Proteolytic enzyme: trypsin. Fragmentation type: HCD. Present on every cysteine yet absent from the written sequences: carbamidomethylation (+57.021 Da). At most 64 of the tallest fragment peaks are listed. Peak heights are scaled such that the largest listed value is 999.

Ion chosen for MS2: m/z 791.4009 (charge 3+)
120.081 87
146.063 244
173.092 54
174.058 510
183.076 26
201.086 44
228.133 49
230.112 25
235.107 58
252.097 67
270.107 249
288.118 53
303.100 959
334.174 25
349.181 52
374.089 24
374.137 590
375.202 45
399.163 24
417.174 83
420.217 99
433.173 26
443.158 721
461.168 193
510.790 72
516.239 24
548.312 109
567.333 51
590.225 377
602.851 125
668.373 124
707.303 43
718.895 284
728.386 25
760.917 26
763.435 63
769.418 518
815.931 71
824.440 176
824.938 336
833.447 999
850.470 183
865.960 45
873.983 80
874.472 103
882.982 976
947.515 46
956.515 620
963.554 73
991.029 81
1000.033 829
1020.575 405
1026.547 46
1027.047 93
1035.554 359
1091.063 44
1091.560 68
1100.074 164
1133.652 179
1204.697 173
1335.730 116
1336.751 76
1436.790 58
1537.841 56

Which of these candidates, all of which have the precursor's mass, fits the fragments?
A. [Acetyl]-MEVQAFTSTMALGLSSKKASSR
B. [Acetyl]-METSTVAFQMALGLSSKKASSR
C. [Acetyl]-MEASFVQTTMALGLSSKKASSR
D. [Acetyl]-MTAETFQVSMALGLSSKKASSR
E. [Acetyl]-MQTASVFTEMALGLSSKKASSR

Candidate C, [Acetyl]-MEASFVQTTMALGLSSKKASSR. b and y ions matched: 20 for A, 18 for B, 29 for C, 16 for D and 16 for E.

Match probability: 0.99
Fragment ions: 833.45 y(16)^2, 882.98 y(17)^2, 303.10 b(2), 1000.03 y(19)^2, 443.16 b(4)-18, 956.52 y(18)^2, 374.14 b(3), 769.42 y(15)^2, 174.06 b(1), 1020.58 y(10), 590.23 b(5)-18, 1035.55 y(20)^2, 824.94 y(16)-17^2, 718.90 y(14)^2, 270.11 internal EAS-18, 146.06 a(1), 461.17 b(4), 850.47 y(8), 1133.65 y(11), 824.44 y(16)-18^2, 1204.70 y(12), 1100.07 y(21)^2, 602.85 y(12)^2, 668.37 y(13)^2, 1335.73 y(13), 548.31 y(5), 874.47 y(17)-17^2, 420.22 y(4), 1027.05 y(20)-18^2 M+1, 120.08 Imm-F, 991.03 y(19)-18^2, 873.98 y(17)-18^2, 963.55 y(9), 510.79 y(10)^2, 1091.56 y(21)-17^2, 763.44 y(7), 1436.79 y(14), 235.11 internal SF, 1537.84 y(15), 173.09 internal EA-28, 288.12 internal EAS, 349.18 y(3), 567.33 y(11)^2, 228.13 internal VQ, 947.52 y(18)-18^2, 1026.55 y(20)-18^2, 375.20 internal FVQ, 201.09 internal EA, 1091.06 y(21)-18^2, 707.30 b(6), 433.17 a(4), 183.08 internal EA-18, 334.17 internal SFV, 230.11 internal QT